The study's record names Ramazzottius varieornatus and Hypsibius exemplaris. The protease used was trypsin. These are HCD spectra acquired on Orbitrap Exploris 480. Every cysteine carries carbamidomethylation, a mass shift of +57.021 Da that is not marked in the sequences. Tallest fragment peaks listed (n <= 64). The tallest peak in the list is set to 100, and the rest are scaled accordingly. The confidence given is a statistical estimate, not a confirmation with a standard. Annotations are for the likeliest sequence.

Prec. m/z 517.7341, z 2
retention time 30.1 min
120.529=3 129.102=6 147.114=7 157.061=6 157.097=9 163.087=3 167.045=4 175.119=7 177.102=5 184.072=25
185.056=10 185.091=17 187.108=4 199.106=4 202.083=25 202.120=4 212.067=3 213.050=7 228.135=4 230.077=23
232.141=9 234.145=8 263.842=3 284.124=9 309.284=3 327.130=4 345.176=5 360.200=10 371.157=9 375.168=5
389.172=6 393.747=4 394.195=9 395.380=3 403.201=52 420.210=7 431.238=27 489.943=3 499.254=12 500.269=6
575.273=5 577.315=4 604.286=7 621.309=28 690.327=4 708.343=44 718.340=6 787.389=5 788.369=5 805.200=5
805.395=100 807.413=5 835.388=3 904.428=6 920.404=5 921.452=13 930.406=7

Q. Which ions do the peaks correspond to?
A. y1 175.119, y2 232.141, y3 360.200, y4 431.238, y5 621.309, y6 708.343, y7 805.395, y7^2 403.201, b2 230.077, b3 327.130, y5-NH3 604.286, y6-H2O 690.327, y7-H2O 787.389, y7-NH3 788.369, y7-H2O^2 394.195, b2-H2O 212.067, b2-NH3 213.050, a2 202.083, int. PS-CO 157.097, int. PS 185.091, int. PSW[+3.9949] 375.168

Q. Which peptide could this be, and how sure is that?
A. NDPSW[+3.9949]AQGR - high

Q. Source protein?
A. Uncharacterized protein (RvY_16217-1, A0A1D1VYM0, Ramazzottius varieornatus), residues 50 to 58; it is shared, with other genes numbering 2.

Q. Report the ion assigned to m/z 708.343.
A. That's y6 at m/z 708.343, in other words the last 6 residues (SWAQGR), charge 1+.

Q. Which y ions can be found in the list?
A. y1, y2, y3, y4, y5, y6 and y7.